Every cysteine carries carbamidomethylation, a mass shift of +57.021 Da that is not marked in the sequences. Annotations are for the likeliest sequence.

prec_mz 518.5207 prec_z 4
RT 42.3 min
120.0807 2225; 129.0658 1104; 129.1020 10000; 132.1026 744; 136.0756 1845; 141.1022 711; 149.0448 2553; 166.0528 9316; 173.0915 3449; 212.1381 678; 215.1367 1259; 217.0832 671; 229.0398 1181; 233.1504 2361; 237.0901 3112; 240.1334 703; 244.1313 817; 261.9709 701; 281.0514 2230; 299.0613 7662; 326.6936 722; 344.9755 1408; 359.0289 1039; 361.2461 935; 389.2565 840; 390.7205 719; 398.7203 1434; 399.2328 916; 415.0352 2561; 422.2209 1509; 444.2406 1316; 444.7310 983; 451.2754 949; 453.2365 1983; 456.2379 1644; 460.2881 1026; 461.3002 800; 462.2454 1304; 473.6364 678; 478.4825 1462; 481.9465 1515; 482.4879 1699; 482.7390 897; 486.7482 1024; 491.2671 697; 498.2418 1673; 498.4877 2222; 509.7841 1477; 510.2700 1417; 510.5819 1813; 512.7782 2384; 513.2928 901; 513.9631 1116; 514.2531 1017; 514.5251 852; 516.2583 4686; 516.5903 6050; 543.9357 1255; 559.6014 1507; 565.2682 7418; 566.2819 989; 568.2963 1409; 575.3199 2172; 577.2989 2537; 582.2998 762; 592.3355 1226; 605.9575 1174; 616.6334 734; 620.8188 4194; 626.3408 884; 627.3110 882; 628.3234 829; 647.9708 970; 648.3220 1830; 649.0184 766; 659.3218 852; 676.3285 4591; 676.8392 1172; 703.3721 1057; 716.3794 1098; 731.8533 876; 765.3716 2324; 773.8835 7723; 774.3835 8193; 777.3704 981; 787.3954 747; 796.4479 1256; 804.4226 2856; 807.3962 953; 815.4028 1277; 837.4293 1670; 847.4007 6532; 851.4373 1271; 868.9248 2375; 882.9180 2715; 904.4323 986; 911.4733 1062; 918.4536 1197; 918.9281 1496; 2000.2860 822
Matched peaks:
120.0807 → imm(F)
389.2565 → b3
398.7203 → y7^2
456.2379 → y8^2
460.2881 → b4
498.2418 → y4
512.7782 → y9^2
514.2531 → prec-NH3^4
568.2963 → y10-H2O^2
575.3199 → b5
577.2989 → y10^2
620.8188 → y11^2
626.3408 → y5
648.3220 → y17^3
676.3285 → y12-NH3^2
703.3721 → b6
796.4479 → y7
807.3962 → b15-NH3^2
911.4733 → y8
918.4536 → b8
Interpretation: KFLADQQSEIDGLKGRHE
Confidence: 0.99
Lower-ranked matches: nothing close
Monoisotopic mass: 2070.0494 Da
Precursor error: +2.1 ppm
Share of listed intensity explained: 18%
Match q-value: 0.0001
Protein: Nucleoprotein TPR (TPR, P12270)
Location: 27-44
Organism: Homo sapiens
Measured neutral mass: 2070.054 Da
Order not fixed by the main ion series: F2-L3, G12-L13, G15-E18

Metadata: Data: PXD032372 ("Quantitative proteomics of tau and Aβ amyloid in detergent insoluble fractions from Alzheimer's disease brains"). Organism: Homo sapiens. Experimental condition: material: frontal cortex; clinical group: Alzheimer's disease. Enzyme: Lys-N. Precursors were fragmented using HCD; instrument: Orbitrap Eclipse.